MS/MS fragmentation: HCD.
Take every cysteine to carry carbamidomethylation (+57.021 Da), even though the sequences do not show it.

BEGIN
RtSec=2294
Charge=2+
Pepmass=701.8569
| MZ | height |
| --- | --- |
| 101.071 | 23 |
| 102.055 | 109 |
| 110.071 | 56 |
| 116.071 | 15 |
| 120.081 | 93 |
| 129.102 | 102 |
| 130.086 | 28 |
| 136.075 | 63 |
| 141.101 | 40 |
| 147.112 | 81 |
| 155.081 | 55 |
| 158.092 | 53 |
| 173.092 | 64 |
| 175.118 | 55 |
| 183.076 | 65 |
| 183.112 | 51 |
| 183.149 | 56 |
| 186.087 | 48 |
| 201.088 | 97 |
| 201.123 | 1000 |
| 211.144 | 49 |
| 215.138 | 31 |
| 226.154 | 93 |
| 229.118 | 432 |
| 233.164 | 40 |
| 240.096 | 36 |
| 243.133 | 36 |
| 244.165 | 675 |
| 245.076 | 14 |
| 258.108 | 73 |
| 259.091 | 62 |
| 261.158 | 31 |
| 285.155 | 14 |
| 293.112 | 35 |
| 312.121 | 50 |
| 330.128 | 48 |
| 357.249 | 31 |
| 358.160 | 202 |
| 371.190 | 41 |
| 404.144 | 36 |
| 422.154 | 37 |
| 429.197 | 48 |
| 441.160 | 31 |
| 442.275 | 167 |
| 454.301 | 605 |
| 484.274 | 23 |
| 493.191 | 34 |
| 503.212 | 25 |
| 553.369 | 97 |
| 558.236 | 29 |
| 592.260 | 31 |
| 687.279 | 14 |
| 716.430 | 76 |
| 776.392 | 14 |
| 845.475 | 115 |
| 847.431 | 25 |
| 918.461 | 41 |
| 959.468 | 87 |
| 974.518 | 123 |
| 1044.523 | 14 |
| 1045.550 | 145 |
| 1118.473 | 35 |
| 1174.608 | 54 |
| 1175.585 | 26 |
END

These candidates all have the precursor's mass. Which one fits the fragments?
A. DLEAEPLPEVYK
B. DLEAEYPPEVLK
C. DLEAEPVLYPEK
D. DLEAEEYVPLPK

It is D, DLEAEEYVPLPK.

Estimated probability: 99%
Fragment matches: immonium E 102.055, y1-H2O+ 129.102, y1-NH3+ 130.086, immonium Y 136.075, y1+ 147.112, int(EA-CO) 173.092, int(EA-H2O) 183.076, int(PL-CO) 183.149, int(EA) 201.088, a2+ 201.123, int(PL) 211.144, int(LE-CO) 215.138, y2-H2O+ 226.154, b2+ 229.118, int(LE) 243.133, y2+ 244.165, int(EE) 259.091, int(EY) 293.112, int(EAE-H2O) 312.121, int(EAE) 330.128, y3+ 357.249, b3+ 358.160, int(EEY-H2O) 404.144, int(EEY) 422.154, b4+ 429.197, y4+ 454.301, int(AEEY) 493.191, y5+ 553.369, b5+ 558.236, b6+ 687.279, y6+ 716.430, y7+ 845.475, y8+ 974.518, y9+ 1045.550